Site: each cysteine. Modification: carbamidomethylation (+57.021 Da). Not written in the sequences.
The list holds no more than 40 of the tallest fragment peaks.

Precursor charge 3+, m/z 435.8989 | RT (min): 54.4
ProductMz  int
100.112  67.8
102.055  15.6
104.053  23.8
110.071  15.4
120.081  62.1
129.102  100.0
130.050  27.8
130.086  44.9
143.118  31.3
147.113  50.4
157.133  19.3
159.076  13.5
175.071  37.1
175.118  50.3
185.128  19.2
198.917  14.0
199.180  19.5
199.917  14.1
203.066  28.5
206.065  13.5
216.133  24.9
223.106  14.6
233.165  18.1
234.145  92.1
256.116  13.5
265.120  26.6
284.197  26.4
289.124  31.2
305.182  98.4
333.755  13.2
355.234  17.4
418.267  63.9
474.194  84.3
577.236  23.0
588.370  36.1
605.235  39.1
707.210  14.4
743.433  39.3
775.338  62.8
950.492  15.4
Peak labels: y1 +K = 147.113, y2 +S = 234.145, y3 +A = 305.182, y4 +L = 418.267, y6 +GL = 588.370, b2 +DS = 203.066, b4 +DR = 474.194, b5 +M = 605.235, b7 +LG = 775.338, y1-H2O = 129.102, y1-NH3 = 130.086, y2-H2O = 216.133, a2 = 175.071, a5 = 577.236, internal-LA-CO = 157.133, internal-AS = 159.076, internal-LA = 185.128, internal-LGL = 284.197, internal-GLLA = 355.234, imm(M) = 104.053
Sequences that fit:
#1 DSDRMLGLLASK (prob. 0.99)
Elemental formula: C54H96N16O19S
Calculated monoisotopic mass: 1304.6758 Da
Precursor mass error: -0.7 ppm
Intensity explained: 64%
Backbone bonds with an ion: 9 of 11

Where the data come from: Proteolysis: trypsin. How were the spectra acquired? On Q Exactive, using HCD.